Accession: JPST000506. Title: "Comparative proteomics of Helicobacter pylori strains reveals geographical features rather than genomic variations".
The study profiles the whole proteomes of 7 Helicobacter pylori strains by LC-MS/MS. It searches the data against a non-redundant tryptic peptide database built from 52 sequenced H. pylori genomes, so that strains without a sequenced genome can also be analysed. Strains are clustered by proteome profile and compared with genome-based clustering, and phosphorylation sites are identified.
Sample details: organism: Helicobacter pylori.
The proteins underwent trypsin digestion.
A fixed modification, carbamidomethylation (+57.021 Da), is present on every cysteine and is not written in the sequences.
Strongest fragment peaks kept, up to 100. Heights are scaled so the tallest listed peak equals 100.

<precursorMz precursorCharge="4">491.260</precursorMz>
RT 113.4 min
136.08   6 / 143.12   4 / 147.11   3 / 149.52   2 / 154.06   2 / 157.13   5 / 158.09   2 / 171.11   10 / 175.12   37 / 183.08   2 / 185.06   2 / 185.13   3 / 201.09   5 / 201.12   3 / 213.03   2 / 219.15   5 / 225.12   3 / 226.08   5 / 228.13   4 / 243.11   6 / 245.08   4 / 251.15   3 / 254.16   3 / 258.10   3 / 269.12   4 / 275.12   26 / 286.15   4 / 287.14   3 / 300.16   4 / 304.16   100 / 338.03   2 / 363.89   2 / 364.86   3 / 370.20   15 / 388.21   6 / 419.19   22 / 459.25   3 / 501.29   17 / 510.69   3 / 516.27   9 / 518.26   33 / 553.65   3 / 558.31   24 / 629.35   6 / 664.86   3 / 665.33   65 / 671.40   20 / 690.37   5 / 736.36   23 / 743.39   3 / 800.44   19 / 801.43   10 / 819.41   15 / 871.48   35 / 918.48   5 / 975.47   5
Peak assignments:
- y1, 175.12
- y2, 304.16
- y3, 419.19
- y4, 518.26
- y5, 665.33
- y6, 736.36
- b2, 275.12
- b3, 388.21
- b4, 501.29
- b4^2+, 251.15
- b5, 558.31
- b6, 671.40
- b7, 800.44
- b8, 871.48
- y1-17, 158.09
- y2-18, 286.15
- y2-17, 287.14
- b3-18, 370.20
- int(IG-28), 143.12
- int(AI-28), 157.13
- int(IG), 171.11
- int(EA-18), 183.08
- int(AI), 185.13
- int(EA), 201.09
- int(IN), 228.13
- int(NQ), 243.11
- int(DE), 245.08
- int(GLE), 300.16
Peptide: HHLIGLEAINQAFVDER (very strong, 99%)
PTMs: none
Formula: C87H136N26O26
Monoisotopic mass: 1961.0119 Da
Explained intensity: 81%
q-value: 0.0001
Protein: Enolase (eno, P48285)
Position in protein: 77-93
Organism: Helicobacter pylori
Precursor neutral mass: 1961.011 Da
Likely interfering peptide: RPHAIDEVFIGSCMTNIGHFR, charge 5, m/z 492.24; its peaks: b2 254.16, y3 459.25, y4 516.27, y5 629.35, y6 743.39, b7 819.41, b8 918.48